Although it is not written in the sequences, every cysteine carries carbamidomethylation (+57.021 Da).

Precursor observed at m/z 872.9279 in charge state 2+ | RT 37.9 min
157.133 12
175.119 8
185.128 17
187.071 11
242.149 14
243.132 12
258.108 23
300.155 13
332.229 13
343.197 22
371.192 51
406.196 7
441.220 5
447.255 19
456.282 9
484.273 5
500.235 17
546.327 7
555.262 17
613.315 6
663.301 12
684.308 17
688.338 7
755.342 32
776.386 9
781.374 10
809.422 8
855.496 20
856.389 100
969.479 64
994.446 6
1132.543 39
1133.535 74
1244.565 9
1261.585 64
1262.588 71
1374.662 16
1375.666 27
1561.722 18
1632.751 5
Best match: IAGEIEYITAENHER
Posterior probability: 99%
Modified residues: none
Mass error: -0.9 ppm
Organism: Sordaria macrospora
Order not shown by the fragments: I1-A2, H13-E14
Ions assigned:
ion	m/z
y7	856.389
y10 isotope	1262.588
y8	969.479
y10	1261.585
b4	371.192
y9	1132.543
y6	755.342
internal AGE	258.108
a4	343.197
y5	684.308
y4	555.262
b2	185.128
y11	1374.662
b3	242.149
internal GEI	300.155
internal EI	243.132
a2	157.133
internal GE	187.071
y10-17	1244.565
b7	776.386
a5	456.282
y1	175.119
internal IEY	406.196
b6	613.315
y3	441.220
b5	484.273

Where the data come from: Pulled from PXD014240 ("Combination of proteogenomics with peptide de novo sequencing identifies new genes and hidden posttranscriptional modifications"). Material from Sordaria macrospora was analysed. Sample details: strain: R19027 (wild type); genotype: wild type; genome: PRJNA391581; material: mycelium; time: 7 days; medium: BMM liquid medium; method: trypsin digestion, pH 8. Proteolytic enzyme: trypsin.